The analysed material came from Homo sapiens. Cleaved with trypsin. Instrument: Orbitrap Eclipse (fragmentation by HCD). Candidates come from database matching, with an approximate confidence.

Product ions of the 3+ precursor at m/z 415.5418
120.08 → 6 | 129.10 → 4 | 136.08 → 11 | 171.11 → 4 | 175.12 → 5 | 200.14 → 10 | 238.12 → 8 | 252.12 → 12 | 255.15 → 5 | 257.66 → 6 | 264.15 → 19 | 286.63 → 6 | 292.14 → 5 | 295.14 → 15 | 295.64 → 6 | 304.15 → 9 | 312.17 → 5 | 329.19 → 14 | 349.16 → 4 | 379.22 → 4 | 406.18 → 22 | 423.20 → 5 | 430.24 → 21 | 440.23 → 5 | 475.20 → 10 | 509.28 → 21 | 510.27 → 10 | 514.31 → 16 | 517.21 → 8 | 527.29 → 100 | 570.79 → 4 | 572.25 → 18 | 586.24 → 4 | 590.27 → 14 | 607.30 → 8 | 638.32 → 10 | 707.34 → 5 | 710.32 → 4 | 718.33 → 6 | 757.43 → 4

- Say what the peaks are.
  y1 = 175.12, y3 = 329.19, y4 = 430.24, y5 = 527.29, y5^2 = 264.15, b3 = 292.14, b4 = 349.16, b5 = 406.18, b6^2 = 252.12, b7 = 590.27, b8 = 718.33, y2-NH3 = 255.15, y3-NH3 = 312.17, y5-NH3 = 510.27, y6-NH3 = 638.32, b7-H2O = 572.25, b7-H2O^2 = 286.63

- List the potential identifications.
  GPHGGPSQPTGPR
Estimated probability: 99%
Not ruled out: none found

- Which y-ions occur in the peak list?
  y1, y3, y4 and y5.

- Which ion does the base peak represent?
  The signal at m/z 527.29 is annotated y5: the last 5 residues (PTGPR), charge 1+.

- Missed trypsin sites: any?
  The peptide contains none.

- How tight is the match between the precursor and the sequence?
  The deviation from the calculated m/z of 415.5425 is -1.8 ppm.